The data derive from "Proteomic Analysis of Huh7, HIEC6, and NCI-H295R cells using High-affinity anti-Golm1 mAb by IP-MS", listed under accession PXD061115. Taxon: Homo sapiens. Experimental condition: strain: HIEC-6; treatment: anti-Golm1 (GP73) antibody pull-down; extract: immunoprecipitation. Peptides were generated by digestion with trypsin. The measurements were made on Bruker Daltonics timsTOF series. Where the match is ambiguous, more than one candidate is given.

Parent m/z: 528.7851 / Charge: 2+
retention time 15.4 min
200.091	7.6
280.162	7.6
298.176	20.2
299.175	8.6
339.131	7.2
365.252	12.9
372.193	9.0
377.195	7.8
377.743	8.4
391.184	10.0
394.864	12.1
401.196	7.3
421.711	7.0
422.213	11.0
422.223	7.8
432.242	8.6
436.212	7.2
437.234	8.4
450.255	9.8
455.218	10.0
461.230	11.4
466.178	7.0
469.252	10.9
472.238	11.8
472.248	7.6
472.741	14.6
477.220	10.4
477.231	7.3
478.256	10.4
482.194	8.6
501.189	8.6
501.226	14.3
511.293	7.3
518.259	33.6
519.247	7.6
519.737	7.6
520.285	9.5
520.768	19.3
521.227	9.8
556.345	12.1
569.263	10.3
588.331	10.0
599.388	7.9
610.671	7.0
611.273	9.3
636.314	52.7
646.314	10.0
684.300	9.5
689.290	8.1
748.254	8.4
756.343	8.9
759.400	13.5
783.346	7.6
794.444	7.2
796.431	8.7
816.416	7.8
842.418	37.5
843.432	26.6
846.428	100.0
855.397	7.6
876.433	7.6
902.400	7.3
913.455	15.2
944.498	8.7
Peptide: (+26)-LASLQQENK, high
Precursor mass error: -5.2 ppm
Explained intensity: 28%
Bond coverage: 5 of 8
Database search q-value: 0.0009
Neutral mass: 1055.556 Da
Order not shown by the fragments: L1-A2, Q6-E7, N8-K9
Peak labels: 518.259 is y4+, 646.314 is y5+ +Q, 759.400 is y6+ +L, 846.428 is y7+ +S, 298.176 is b3+ +(+26)-LAS, 796.431 is b7+, 372.193 is y3-H2O+, 501.226 is y4-NH3+, 280.162 is b3-H2O+, 520.285 is precursor-NH3++